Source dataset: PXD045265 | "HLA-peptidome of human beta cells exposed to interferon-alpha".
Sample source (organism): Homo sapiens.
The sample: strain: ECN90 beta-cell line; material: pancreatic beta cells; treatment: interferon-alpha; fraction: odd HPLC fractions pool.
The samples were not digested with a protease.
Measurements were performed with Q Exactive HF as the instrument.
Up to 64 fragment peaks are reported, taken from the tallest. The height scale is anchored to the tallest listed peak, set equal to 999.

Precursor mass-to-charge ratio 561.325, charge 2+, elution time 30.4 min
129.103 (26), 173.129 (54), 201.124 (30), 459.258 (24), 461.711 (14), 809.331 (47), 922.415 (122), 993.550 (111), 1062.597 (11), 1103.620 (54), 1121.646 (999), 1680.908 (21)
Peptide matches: {"RTIDRSVFK": 0.50, "KERLEKRY": 0.15}
Precursor neutral mass: 1120.635 Da
Identified fragments for the first candidate:
129.103 26 y1-18
173.129 54 ?
201.124 30 ?
459.258 24 ?
461.711 14 ?
809.331 47 ?
922.415 122 ?
993.550 111 ?
1062.597 11 ?
1103.620 54 ?
1121.646 999 precursor
1680.908 21 ?